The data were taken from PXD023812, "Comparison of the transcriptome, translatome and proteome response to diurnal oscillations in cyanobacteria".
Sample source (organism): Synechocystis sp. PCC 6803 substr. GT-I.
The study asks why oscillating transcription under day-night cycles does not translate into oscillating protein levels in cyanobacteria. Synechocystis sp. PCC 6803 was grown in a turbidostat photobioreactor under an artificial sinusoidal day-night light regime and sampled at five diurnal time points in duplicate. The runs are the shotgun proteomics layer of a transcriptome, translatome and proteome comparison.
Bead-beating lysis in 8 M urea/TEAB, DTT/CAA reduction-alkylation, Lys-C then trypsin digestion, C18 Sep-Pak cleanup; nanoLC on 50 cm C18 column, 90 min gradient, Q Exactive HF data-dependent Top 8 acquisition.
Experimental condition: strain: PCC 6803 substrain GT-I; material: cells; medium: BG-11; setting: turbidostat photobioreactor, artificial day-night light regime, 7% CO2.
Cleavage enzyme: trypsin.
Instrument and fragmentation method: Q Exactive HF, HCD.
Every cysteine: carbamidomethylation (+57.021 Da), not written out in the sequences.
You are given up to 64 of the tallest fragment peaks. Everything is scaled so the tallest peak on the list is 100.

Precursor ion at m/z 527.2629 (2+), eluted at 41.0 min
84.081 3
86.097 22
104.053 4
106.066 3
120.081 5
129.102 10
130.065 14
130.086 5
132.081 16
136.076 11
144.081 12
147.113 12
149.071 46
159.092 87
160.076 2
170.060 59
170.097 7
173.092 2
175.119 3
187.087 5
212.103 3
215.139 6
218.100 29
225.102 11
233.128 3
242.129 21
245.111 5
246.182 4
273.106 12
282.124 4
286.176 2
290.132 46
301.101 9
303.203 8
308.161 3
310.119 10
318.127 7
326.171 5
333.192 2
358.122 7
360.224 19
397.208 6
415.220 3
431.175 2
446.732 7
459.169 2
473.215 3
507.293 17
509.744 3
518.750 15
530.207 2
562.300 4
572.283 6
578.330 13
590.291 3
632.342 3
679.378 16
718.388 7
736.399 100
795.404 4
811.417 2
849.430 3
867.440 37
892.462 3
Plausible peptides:
#1 WMGTAFGGVK, 0.99
Modified residues: none
Elemental formula: C49H72N12O12S
Theoretical neutral mass: 1052.5113 Da
Explained intensity: 52%
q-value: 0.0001
Protein's organism: Synechocystis sp.
Precursor neutral mass: 1052.511 Da
Interpreted peaks:
84.081 → Imm-K-NH3
104.053 → Imm-M
120.081 → Imm-F
129.102 → y1-H2O
130.086 → y1-NH3
147.113 → y1
159.092 → Imm-W
173.092 → internal TA
246.182 → y2
286.176 → y3-NH3
290.132 → a2
303.203 → y3
318.127 → b2
360.224 → y4
507.293 → y5
518.750 → prec-NH3^2
578.330 → y6
679.378 → y7
718.388 → y8-H2O
736.399 → y8
849.430 → y9-H2O
867.440 → y9